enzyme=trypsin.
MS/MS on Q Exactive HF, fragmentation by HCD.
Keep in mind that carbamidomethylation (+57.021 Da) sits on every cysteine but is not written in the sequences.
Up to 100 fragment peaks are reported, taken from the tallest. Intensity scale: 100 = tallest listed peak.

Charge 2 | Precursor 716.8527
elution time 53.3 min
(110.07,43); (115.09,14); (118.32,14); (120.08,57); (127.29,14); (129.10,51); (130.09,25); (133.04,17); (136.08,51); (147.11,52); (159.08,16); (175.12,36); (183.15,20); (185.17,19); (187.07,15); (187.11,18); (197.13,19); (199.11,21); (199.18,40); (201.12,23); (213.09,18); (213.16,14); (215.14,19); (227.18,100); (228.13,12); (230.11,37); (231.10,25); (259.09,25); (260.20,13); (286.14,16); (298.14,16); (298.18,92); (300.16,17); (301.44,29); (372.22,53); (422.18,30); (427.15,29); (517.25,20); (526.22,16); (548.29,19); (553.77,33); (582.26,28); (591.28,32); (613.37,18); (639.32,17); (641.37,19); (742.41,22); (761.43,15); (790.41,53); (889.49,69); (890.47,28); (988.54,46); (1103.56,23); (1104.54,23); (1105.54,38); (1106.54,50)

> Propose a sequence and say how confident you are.
EEADVVEICGALK, near certain

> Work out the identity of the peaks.
y1-H2O 129.10, y1-NH3 130.09, imm. C(cam) 133.04, y1 147.11, a2 231.10, b2 259.09, y2 260.20, int(ADV) 286.14, b4-H2O 427.15, b5-H2O 526.22, y5 548.29, y7 790.41, y8 889.49, y9 988.54